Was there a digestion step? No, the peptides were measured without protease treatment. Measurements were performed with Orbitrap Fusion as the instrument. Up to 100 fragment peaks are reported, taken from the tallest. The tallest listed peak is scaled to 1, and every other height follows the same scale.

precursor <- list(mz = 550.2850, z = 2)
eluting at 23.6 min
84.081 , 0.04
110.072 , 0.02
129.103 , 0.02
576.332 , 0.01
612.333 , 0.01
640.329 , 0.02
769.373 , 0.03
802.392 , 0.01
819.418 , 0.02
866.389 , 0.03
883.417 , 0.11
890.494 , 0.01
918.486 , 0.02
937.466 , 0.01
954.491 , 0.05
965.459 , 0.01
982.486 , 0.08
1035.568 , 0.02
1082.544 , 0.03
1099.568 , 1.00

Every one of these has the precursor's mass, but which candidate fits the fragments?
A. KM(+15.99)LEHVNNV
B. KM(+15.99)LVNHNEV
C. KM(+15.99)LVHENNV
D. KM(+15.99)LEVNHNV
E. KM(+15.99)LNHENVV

Best fit: E

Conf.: secure, 99%
What each peak is: b5 at 640.329; b6 at 769.373; b7 at 883.417; b8 at 982.486; b7-NH3 at 866.389; b8-NH3 at 965.459; a5 at 612.333; immonium K-NH3 at 84.081; immonium H at 110.072